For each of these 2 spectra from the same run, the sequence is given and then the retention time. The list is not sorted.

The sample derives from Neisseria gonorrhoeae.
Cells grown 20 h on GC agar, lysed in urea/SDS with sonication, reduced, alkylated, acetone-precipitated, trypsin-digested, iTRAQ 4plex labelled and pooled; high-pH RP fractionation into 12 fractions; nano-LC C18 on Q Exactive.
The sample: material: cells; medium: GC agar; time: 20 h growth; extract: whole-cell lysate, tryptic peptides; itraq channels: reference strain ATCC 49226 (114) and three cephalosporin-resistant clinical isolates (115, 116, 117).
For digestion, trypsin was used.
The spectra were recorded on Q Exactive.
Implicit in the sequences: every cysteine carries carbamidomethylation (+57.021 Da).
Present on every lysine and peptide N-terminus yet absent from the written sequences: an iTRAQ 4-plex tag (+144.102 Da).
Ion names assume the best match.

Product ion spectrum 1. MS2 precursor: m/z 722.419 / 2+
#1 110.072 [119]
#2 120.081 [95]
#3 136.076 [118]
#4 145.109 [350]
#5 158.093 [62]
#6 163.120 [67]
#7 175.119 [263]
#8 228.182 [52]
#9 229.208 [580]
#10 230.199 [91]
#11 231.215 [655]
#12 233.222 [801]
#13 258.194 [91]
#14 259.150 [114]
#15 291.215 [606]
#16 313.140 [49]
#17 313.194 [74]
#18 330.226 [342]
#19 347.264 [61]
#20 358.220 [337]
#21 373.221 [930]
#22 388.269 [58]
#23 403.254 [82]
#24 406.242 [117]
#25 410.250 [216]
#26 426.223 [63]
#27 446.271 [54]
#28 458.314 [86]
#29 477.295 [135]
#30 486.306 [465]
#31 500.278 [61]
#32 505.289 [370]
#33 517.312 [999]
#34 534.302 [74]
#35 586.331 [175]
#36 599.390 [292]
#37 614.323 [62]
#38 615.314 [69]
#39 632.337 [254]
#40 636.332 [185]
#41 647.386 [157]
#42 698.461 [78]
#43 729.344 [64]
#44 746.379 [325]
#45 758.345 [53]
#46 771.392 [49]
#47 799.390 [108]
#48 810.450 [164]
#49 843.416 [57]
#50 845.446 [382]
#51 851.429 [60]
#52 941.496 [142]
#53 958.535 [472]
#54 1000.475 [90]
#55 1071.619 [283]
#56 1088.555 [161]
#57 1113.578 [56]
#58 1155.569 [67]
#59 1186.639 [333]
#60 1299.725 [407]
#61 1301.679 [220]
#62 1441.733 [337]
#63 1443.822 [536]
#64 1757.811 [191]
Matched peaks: y1 +R = 175.12, y4 +GIT = 446.27, y5 +A = 517.31, y6 +N(+0.98) = 632.34, y7 +N = 746.38, y8 +V = 845.45, y9 +L = 958.54, y10 +I = 1071.62, y11 +D = 1186.64, b1 +L = 258.19, b2 +D = 373.22, b3 +I = 486.31, b4 +L = 599.39, b5 +V = 698.46, y1-NH3 = 158.09, y5-NH3 = 500.28, y6-H2O = 614.32, y6-NH3 = 615.31, a1 = 230.20, a3 = 458.31, precursor = 1443.82, whole tag = 145.11
Peptide: LDILVNN(+0.98)AGITR
Confidence in the match: high
Elution time: 72.4 minutes

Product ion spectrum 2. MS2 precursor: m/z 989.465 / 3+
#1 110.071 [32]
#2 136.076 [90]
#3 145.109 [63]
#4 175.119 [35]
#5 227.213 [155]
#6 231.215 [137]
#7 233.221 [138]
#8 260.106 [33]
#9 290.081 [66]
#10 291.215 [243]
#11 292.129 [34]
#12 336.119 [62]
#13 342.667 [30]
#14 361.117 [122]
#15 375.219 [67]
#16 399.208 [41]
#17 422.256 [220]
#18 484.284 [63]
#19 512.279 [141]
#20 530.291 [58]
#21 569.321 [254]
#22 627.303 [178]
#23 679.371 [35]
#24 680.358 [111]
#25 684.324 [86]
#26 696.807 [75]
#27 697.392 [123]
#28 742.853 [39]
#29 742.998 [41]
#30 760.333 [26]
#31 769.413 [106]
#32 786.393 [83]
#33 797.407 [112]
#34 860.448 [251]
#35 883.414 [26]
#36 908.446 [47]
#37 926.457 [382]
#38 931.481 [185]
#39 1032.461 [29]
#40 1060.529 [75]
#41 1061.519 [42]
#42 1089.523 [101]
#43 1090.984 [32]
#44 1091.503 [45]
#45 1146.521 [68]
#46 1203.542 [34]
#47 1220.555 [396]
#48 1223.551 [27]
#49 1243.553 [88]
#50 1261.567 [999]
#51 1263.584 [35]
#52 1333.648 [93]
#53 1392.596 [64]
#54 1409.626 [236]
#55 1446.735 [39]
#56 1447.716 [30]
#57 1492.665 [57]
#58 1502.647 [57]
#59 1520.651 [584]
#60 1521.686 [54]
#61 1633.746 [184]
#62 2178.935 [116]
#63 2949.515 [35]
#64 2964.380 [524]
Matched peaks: y1 +K = 291.22, y2 +M = 422.26, y3 +F = 569.32, y4 +Q = 697.39, y5 +Y = 860.45, y6 +A = 931.48, y7 +E = 1060.53, y8 +C = 1220.56, y9 +I = 1333.65, y10 +L = 1446.74, b2 +MV = 375.22, b3 +H = 512.28, b4 +N(+0.98) = 627.30, b5 +G = 684.32, b5 2+ = 342.67, b6 +I = 797.41, b6 2+ = 399.21, b7 +E = 926.46, b8 +Y = 1089.52, b9 +G = 1146.52, b10 +D = 1261.57, b11 +M = 1392.60, b11 2+ = 696.81, b12 +Q = 1520.65, b13 +L = 1633.75, y4-H2O = 679.37, y4-NH3 = 680.36, y8-NH3 = 1203.54, b7-H2O = 908.45, b10-H2O = 1243.55, b12-H2O = 1502.65, a3 = 484.28, a6 = 769.41, a8 = 1061.52, a12 = 1492.67, MQ internal = 260.11, CE internal = 290.08, YQ internal = 292.13, YGD internal = 336.12, CEA internal = 361.12, imm H = 110.07, imm Y = 136.08, whole tag = 145.11
Peptide: MVHN(+0.98)GIEYGDMQLICEAYQFMK
Confidence in the match: high
Elution time: 111.4 minutes